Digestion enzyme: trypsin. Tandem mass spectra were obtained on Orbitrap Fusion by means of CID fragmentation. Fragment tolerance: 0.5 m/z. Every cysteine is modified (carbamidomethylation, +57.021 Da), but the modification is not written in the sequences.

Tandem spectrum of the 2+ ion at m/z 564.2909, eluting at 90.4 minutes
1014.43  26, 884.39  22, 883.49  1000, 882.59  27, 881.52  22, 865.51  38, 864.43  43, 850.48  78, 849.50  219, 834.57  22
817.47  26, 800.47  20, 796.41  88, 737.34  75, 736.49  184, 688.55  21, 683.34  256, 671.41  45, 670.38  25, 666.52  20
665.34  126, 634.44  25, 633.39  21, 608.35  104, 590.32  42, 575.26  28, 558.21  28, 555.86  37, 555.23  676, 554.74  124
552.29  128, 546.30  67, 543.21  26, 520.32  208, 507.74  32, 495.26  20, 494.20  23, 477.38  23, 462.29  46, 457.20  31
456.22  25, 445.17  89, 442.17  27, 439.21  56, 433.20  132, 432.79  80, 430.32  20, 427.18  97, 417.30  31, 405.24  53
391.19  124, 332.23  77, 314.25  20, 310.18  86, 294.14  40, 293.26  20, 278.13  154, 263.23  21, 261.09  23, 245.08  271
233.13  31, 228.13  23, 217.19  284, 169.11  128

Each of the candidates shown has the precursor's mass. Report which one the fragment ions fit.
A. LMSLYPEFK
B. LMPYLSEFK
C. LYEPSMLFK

A fits best.

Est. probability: 0.99
Annotation: [(217.19, "a2"), (245.08, "b2"), (294.14, "y2"), (314.25, "b3-18"), (332.23, "b3"), (405.24, "y3-18"), (417.30, "a4"), (427.18, "b4-18"), (433.20, "y7-18^2+"), (445.17, "b4"), (507.74, "y8^2+"), (520.32, "y4"), (555.23, "precursor-18^2+"), (590.32, "b5-18"), (608.35, "b5"), (665.34, "y5-18"), (666.52, "y5-18 iso1"), (683.34, "y5"), (796.41, "y6"), (883.49, "y7"), (884.39, "y7 iso1"), (1014.43, "y8")]